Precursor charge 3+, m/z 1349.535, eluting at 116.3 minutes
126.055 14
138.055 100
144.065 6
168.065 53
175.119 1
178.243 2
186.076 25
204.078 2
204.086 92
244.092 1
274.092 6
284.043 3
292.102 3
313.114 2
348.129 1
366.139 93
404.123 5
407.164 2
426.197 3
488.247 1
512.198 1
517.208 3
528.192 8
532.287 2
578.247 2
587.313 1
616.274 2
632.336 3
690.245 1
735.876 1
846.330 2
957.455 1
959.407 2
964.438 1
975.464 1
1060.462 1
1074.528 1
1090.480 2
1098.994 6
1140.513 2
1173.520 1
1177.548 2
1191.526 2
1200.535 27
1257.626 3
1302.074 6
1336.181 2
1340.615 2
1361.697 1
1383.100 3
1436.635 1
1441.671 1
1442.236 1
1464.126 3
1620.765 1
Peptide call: DQC(cam)IVDDITYNVNDTFHK plus an N-glycan near 1849 Da; its composition is open, taking the precursor as the M+1 isotope peak
Match probability: 90%
Measured neutral mass: 4045.583 Da
Labelled peaks:
* 532.287 = y_4+
* 244.092 = b_2+
* 404.123 = b_3+
* 517.208 = b_4+
* 616.274 = b_5+
* 846.330 = b_7+
* 959.407 = b_8+
* 1060.462 = b_9+
* 1436.635 = b_12+
* 138.055 = ox HexNAc fragment
* 144.065 = ox HexNAc fragment
* 168.065 = ox HexNAc-2H2O
* 186.076 = ox HexNAc-H2O
* 204.086 = ox HexNAc
* 366.139 = ox HexHexNAc
* 512.198 = ox HexHexNAcFuc
* 528.192 = ox Hex2HexNAc
* 1098.994 = Y0++
* 1200.535 = Y1++
* 1302.074 = Y2++
* 1383.100 = Y3++
* 1464.126 = Y4++

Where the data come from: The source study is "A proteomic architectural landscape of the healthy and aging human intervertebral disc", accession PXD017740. The specimen is from Homo sapiens. Conditions of this sample: material: intervertebral disc; extract: 4M guanidine hydrochloride extract, tryptic peptides; fraction: high pH reversed-phase fraction 2. Protease used: trypsin. Fragmentation: HCD; instrument: Orbitrap Fusion Lumos.